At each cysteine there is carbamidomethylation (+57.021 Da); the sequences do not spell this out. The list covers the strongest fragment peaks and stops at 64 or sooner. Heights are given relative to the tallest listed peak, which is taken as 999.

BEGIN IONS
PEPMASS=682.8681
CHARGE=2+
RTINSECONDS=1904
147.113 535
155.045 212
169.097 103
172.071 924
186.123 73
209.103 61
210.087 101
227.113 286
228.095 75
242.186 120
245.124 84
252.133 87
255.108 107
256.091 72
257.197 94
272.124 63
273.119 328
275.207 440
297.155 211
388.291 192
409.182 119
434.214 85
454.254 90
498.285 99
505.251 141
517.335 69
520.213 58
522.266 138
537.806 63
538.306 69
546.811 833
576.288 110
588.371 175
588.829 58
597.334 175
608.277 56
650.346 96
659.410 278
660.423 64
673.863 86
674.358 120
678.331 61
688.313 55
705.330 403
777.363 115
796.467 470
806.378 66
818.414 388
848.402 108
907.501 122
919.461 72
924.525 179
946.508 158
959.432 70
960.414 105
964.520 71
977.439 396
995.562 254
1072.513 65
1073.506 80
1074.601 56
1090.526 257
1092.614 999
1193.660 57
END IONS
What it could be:
- GNTPAQHAAEIKK (0.99)
Molecular formula: C58H97N19O19 | Mass error: +0.6 ppm | Intensity explained: 80% | Backbone bonds with an ion: 11 of 12 | From protein: Extra-cytoplasmic Solute Receptor protein (bug, Q1LR19) | Protein positions: 296-308 | Species: Cupriavidus metallidurans | Peptide ends: one end was not made by the enzyme
Annotated peaks:
1092.614,y10
172.071,b2
546.811,y10++
147.113,y1
796.467,y7
275.207,y2
977.439,b10
273.119,b3
659.410,y6
1090.526,b11
995.562,y9
155.045,b2-NH3
297.155,int(PAQ)
388.291,y3
924.525,y8
597.334,y11++
588.371,y5
505.251,int(PAQHA)
907.501,y8-NH3
674.358,parent-NH3++
242.186,int(IK)
409.182,int(HAAE)
777.363,b8
576.288,int(PAQHAA)
848.402,b9
255.108,b3-H2O
960.414,b10-NH3
169.097,int(PA)
498.285,y9++
257.197,y2-H2O
454.254,y8-NH3++
673.863,parent-H2O++
434.214,int(PAQH)
245.124,a3
1073.506,b11-NH3
256.091,b3-NH3
959.432,b10-H2O
517.335,y4
538.306,y10-H2O++ isotope
1072.513,b11-H2O
272.124,int(AAE)
537.806,y10-H2O++
209.103,int(HA)
1193.660,y11
1074.601,y10-H2O
688.313,b7-H2O

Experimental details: This one is from Cupriavidus metallidurans CH34. Cupriavidus metallidurans CH34 and its plasmid-free derivative AE104 were challenged with a toxic metal mix or starved of metals with EDTA and compared with untreated controls. Label-free bottom-up proteomics measured the proteome changes after 3 hours (1.5 cell duplications), in soluble and membrane fractions. Sample conditions: medium: Tris-buffered mineral salt medium with sodium gluconate. Digest: trypsin. Measured on Orbitrap Exploris 480 (HCD).